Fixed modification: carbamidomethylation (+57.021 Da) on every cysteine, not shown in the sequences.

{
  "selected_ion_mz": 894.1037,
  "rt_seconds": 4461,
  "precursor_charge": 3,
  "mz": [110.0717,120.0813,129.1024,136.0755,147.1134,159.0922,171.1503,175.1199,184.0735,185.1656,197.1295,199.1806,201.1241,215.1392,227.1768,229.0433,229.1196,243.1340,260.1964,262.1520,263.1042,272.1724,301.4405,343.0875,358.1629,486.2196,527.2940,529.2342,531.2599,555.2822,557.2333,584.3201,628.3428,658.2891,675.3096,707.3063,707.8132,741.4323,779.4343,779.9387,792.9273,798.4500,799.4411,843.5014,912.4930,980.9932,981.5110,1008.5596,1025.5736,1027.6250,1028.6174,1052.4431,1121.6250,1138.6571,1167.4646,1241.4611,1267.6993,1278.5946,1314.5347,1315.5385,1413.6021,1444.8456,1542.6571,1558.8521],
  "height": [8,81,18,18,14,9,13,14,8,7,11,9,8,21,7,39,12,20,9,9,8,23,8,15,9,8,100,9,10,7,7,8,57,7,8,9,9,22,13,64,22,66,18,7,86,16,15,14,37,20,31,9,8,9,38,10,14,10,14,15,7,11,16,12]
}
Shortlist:
#1 LEDQSTCAFDFVEILNGLTPSAPR 99%
Modifications: only the fixed ones; Elemental formula: C117H182N30O40S; Monoisotopic mass: 2679.2850 Da; Matched intensity: 59%; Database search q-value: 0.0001; Protein match: Cubilin (cubn, A0A8M9PME6); Residues: 2510-2533; Order taken from the database: L1-E2, S5-F9, P20-A22
Annotated peaks:
| m/z | ion |
|---|---|
| 175.1199 | y(1) |
| 272.1724 | y(2) |
| 527.2940 | y(5) |
| 628.3428 | y(6) |
| 741.4323 | y(7) |
| 798.4500 | y(8) |
| 912.4930 | y(9) |
| 1025.5736 | y(10) |
| 1138.6571 | y(11) |
| 1267.6993 | y(12) |
| 243.1340 | b(2) |
| 358.1629 | b(3) |
| 486.2196 | b(4) |
| 1052.4431 | b(9) |
| 1167.4646 | b(10) |
| 1314.5347 | b(11) |
| 1413.6021 | b(12) |
| 1542.6571 | b(13) |
| 1008.5596 | y(10)-NH3 |
| 1121.6250 | y(11)-NH3 |
| 215.1392 | a(2) |
| 199.1806 | internal-IL-CO |
| 201.1241 | internal-VE-CO |
| 227.1768 | internal-IL |
| 229.1196 | internal-VE |
| 263.1042 | internal-FD |
| 120.0813 | immonium F |
| 1315.5385 | b(11) isotope |

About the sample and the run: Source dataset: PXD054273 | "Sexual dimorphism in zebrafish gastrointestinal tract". The sample is from Danio rerio. Conditions of this sample: material: gastrointestinal tract. The protein sample was treated with trypsin for digestion. Spectra were recorded on Q Exactive HF using HCD fragmentation.